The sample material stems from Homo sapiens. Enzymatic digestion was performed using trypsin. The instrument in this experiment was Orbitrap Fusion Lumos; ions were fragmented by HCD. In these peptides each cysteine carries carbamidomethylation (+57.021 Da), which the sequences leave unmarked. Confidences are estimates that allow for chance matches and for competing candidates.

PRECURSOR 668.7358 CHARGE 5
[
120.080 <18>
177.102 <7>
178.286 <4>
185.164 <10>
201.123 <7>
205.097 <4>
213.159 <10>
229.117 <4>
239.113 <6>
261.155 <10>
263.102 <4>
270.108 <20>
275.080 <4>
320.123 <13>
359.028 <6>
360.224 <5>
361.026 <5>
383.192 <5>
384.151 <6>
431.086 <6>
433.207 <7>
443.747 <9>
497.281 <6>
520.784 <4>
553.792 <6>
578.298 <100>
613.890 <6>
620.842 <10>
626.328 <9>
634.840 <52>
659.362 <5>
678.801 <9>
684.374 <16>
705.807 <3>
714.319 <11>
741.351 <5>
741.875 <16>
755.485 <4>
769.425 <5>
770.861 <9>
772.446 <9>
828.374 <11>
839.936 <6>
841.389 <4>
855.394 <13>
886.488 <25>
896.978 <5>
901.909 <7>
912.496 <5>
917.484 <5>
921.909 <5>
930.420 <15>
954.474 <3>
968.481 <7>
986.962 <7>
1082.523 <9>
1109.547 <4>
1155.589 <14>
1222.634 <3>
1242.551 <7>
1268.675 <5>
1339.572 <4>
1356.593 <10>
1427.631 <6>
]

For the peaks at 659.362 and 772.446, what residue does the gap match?
Observed 113.084, residue mass 113.084, matched to leucine or isoleucine (L/I).

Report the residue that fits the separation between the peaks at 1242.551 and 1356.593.
The residue matching the gap of 114.042 is asparagine (N), residue mass 114.043.

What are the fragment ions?
261.155 -> y2; 360.224 -> y3; 497.281 -> y4; 626.328 -> y5; 741.351 -> y6; 855.394 -> y7; 968.481 -> y8; 1082.523 -> y9; 1242.551 -> y10; 1356.593 -> y11; 678.801 -> y11++; 1427.631 -> y12; 714.319 -> y12++; 770.861 -> y13++; 828.374 -> y14++; 901.909 -> y15++; 930.420 -> y16++; 986.962 -> y17++; 239.113 -> b2; 659.362 -> b6; 772.446 -> b7; 886.488 -> b8; 443.747 -> b8++; 520.784 -> b10++; 1155.589 -> b11; 578.298 -> b11++; 1268.675 -> b12; 634.840 -> b12++; 684.374 -> b13++; 769.425 -> b15++; 1339.572 -> y11-NH3; 705.807 -> y12-NH3++; 921.909 -> y16-NH3++; 177.102 -> int. GF-CO; 185.164 -> int. LV-CO; 201.123 -> int. DL-CO; 205.097 -> int. GF; 213.159 -> int. LV; 229.117 -> int. DL; 263.102 -> int. FD; 270.108 -> int. PGD; 275.080 -> int. NC; 320.123 -> int. GFD; 383.192 -> int. PGDL; 384.151 -> int. NPGD; 433.207 -> int. LGFD; 120.080 -> F immonium

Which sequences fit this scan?
THLGHLLNPGDLVLGFDLANCNLNDEHVNK
Conf.: 0.99

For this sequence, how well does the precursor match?
The error is -1.2 ppm, given a calculated m/z of 668.7366.